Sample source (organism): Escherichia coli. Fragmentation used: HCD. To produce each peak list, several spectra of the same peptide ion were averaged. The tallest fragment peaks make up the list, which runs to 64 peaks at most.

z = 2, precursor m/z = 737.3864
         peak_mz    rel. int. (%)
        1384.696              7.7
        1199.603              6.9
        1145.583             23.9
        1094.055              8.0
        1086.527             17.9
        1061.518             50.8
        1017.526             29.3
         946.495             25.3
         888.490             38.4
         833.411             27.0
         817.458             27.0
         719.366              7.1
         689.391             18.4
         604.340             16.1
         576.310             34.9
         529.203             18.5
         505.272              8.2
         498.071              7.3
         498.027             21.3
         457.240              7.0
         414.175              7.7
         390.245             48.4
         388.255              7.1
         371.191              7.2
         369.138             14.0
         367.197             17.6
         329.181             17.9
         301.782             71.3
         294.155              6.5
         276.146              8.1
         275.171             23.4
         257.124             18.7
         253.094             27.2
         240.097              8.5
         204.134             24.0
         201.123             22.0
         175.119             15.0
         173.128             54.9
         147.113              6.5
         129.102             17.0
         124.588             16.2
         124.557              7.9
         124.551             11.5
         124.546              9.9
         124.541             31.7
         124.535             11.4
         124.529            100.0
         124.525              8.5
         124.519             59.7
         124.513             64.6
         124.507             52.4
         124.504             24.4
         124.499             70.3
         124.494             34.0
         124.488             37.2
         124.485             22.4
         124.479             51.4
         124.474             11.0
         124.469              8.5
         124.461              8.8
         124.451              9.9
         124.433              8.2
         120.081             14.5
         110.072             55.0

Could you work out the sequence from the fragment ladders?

A precursor at m/z 737.3864 with charge 2+ means a neutral mass of 1472.758 Da.

The y series goes from the C-terminus, and its starting value is water plus a proton (19.018):
y1 147.113: +128.095 = K
y3 390.245: +243.132 = a gap, perhaps D + K, or R + S
y4 505.272: +115.027 = D
y5 576.310: +71.038 = A
y6 689.391: +113.081 = L/I
y7 817.458: +128.067 = Q
y8 888.490: +71.032 = A
y9 1017.526: +129.036 = E
y10 1145.583: +128.057 = Q
From the final y ion to the full peptide (MH+): 328.18 = an unread stretch

b ions in order from the N-terminus, measured from a proton (1.007):
b2 201.123: +200.116 = a gap, perhaps L/I + S, or T + V
b3 329.181: +128.058 = Q
b4 457.240: +128.059 = Q

From these steps alone: (200.116 Da)QQEAQLAD(243.132 Da)K. Read L as L or I.

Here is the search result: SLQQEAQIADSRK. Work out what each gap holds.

The gap of 200.116 is SL, calculated 200.116.
The gap of 243.132 is SR, calculated 243.133.
The whole peptide comes to 1472.758 Da, against 1472.758 measured.

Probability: 99%
Peak annotations:
y1 147.113
y3 390.245
y4 505.272
y5 576.310
y6 689.391
y7 817.458
y8 888.490
y9 1017.526
y10 1145.583
b2 201.123
b3 329.181
b4 457.240
y1-H2O 129.102
a2 173.128